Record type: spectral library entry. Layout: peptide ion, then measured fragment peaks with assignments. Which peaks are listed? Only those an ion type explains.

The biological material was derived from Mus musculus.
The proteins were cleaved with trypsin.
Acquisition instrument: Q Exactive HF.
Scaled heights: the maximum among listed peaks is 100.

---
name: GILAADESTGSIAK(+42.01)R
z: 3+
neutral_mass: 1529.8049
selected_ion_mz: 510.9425
msms:
  115.087: 6  # int AA-CO
  126.091: 13  # imm K(ac)-NH3
  143.082: 9  # int AA
  143.118: 100  # a(2)
  157.134: 18  # int LA-CO
  159.075: 6  # int TG
  171.113: 27  # b(2)
  173.128: 14  # int SI-CO
  175.119: 26  # y(1)
  185.129: 17  # int LA
  187.071: 12  # int AD
  201.124: 3  # int SI
  217.082: 8  # int ES
  242.150: 12  # int AK(+42.01)
  245.076: 15  # int DE
  246.109: 3  # int STG
  256.165: 4  # int LAA
  258.107: 14  # int AAD
  265.176: 4  # y(4)++
  284.197: 16  # b(3)
  314.098: 3  # int DES-H2O
  316.114: 5  # int ADE
  328.198: 9  # y(2)-NH3
  332.109: 4  # int DES
  345.225: 17  # y(2)
  355.232: 8  # b(4)
  371.192: 4  # int LAAD
  378.724: 3  # y(7)-H2O++
  387.148: 5  # int AADE
  399.236: 7  # y(3)-NH3
  416.261: 85  # y(3)
  529.344: 29  # y(4)
  616.378: 27  # y(5)
  655.390: 9  # y(6)-H2O
  673.400: 61  # y(6)
  756.441: 6  # y(7)-H2O
  774.446: 19  # y(7)
  843.463: 5  # y(8)-H2O
  861.476: 23  # y(8)
  990.518: 8  # y(9)
  1105.548: 5  # y(10)
Estimated probability: 99%

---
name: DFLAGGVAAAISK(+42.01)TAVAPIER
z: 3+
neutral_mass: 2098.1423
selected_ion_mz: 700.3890
msms:
  175.119: 20  # y(1)
  183.150: 4  # int PI-CO
  185.129: 4  # int LA
  211.143: 3  # int PI
  214.119: 8  # int GGV
  233.167: 4  # int FL-CO
  235.108: 100  # a(2)
  240.135: 10  # int SK(+42.01)-H2O
  258.147: 6  # int SK(+42.01)
  261.161: 6  # int FL
  263.102: 79  # b(2)
  272.160: 4  # int K(+42.01)T
  285.156: 7  # int AGGV
  313.187: 3  # int VAAA
  327.204: 4  # int AAAI
  341.184: 11  # int SK(+42.01)T-H2O
  359.194: 6  # int SK(+42.01)T
  376.186: 39  # b(3)
  399.236: 8  # y(3)-H2O
  447.225: 9  # b(4)
  497.271: 13  # y(4)-NH3
  514.298: 69  # y(4)
  561.268: 6  # b(6)
  568.307: 5  # y(5)-NH3
  585.334: 71  # y(5)
  660.336: 8  # b(7)
  667.378: 4  # y(6)-NH3
  684.403: 66  # y(6)
  731.372: 6  # b(8)
  755.441: 53  # y(7)
  802.409: 8  # b(9)
  838.478: 5  # y(8)-H2O
  856.488: 64  # y(8)
  873.444: 4  # b(10)
  1026.597: 14  # y(9)
  1095.608: 7  # y(10)-H2O
  1113.627: 39  # y(10)
  1226.710: 13  # y(11)
  1297.743: 9  # y(12)
  1368.782: 3  # y(13)
Estimated probability: 99%

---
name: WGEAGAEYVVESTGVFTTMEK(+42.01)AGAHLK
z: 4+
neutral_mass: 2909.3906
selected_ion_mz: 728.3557
msms:
  201.124: 30  # int VE-CO
  229.118: 33  # int VE
  260.198: 26  # y(2)
  397.254: 31  # y(3)
  525.312: 42  # y(5)
  596.352: 54  # y(6)
  701.286: 68  # b(7)
  766.449: 27  # y(7)
  864.351: 45  # b(8)
  895.495: 49  # y(8)
  915.949: 28  # y(17)-H2O++
  963.418: 42  # b(9)
  1026.535: 63  # y(9)
  1127.582: 65  # y(10)
  1228.634: 70  # y(11)
  1375.693: 100  # y(12)
Estimated probability: 99%